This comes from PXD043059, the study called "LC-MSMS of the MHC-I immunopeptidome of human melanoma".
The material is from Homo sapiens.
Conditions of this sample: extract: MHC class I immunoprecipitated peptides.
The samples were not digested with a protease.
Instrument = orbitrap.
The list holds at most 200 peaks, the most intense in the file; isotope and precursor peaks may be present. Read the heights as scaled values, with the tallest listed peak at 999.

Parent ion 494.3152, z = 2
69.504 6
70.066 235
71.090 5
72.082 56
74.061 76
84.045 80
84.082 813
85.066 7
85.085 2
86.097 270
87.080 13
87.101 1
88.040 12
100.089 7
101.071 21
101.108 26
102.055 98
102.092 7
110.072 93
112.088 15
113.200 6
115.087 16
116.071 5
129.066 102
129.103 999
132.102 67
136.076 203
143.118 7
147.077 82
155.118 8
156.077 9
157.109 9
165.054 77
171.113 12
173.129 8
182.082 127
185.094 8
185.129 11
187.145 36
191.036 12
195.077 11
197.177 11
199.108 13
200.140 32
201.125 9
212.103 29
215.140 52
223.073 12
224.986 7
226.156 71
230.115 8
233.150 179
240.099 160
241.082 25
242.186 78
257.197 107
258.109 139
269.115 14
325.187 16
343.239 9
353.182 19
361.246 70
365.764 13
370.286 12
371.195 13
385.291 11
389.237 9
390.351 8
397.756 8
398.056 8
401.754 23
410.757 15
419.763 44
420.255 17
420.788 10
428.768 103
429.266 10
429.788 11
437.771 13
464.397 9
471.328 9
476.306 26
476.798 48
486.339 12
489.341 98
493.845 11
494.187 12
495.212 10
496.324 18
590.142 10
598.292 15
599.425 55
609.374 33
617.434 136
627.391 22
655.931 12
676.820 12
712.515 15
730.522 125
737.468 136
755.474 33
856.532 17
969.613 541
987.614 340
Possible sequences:
#1 EQLKKKTL [0.99]
Modified residues: none
Theoretical neutral mass: 986.6124 Da
Intensity explained: 44%
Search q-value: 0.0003
Protein match: Protein piccolo (PCLO, Q9Y6V0)
Taxon: Homo sapiens
Observed mass: 986.616 Da
Stretches of unproven order: E1-Q2
Ion assignments:
132.102: y1
233.150: y2
361.246: y3
489.341: y4
617.434: y5
730.522: y6
365.764: y6(2+)
258.109: b2
371.195: b3
755.474: b6
856.532: b7
428.768: b7(2+)
215.140: y2-H2O
343.239: y3-H2O
471.328: y4-H2O
599.425: y5-H2O
712.515: y6-H2O
420.788: y7-H2O(2+)
240.099: b2-H2O
241.082: b2-NH3
353.182: b3-H2O
609.374: b5-H2O
737.468: b6-H2O
419.763: b7-H2O(2+)
420.255: b7-NH3(2+)
102.055: a1
230.115: a2
385.291: int(KKK)
486.339: int(KKKT)
74.061: imm(T)
84.045: imm(E-H2O)
84.082: imm(K-NH3)
86.097: imm(L/I)
101.071: imm(Q)
101.108: imm(K)
85.085: imm(K-NH3) M+1
87.101: imm(L/I) M+1
429.266: b7(2+) M+1